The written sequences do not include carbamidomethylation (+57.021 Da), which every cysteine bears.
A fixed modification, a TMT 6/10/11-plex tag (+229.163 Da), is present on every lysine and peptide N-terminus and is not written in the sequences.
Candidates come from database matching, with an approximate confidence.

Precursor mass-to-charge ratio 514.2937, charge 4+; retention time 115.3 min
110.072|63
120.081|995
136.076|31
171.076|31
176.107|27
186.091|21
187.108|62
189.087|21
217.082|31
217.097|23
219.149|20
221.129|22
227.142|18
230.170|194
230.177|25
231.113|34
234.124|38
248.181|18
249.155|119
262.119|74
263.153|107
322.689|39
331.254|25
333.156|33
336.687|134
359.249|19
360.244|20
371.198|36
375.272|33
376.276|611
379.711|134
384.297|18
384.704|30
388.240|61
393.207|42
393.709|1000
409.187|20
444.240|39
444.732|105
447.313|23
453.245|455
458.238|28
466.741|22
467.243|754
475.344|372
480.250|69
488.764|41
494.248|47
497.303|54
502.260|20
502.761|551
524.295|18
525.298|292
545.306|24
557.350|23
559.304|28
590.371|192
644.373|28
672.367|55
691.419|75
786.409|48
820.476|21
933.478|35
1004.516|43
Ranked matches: {"GTHFNFAIVFTDVK": 0.99}
Monoisotopic mass: 2053.1402 Da; Mass error: +2.7 ppm; Backbone bonds with an ion: 11 of 13; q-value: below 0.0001; Protein: Histone deacetylase complex subunit SAP18 (SAP18, O00422); Position in protein: 84-97; Order not shown by the fragments: G1-T2, V9-F10
Assigned peaks: 110.072 H immonium, 120.081 F immonium, 189.087 internal-TD-CO, 217.082 internal-TD, 230.170 cleaved tag, 234.124 internal-FN-CO, 262.119 internal-FN, 263.153 b3++, 333.156 internal-NFA, 336.687 b4++, 359.249 y1-NH3, 360.244 a2, 376.276 y1, 384.704 b5-H2O++, 388.240 b2, 393.709 b5++, 409.187 internal-FNF, 458.238 b6-H2O++, 467.243 b6++, 475.344 y2, 494.248 b7-NH3++, 497.303 a3, 502.761 b7++, 525.298 b3, 559.304 b8++, 590.371 y3, 644.373 a4, 672.367 b4, 691.419 y4, 786.409 b5, 820.476 y5-H2O, 933.478 b6, 1004.516 b7

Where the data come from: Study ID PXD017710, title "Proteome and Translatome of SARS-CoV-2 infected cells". The sample was taken from Homo sapiens. Recorded for this sample: run type: fraction series; material: cells; fraction: 7. The protease here was trypsin. Setup: Q Exactive HF, HCD.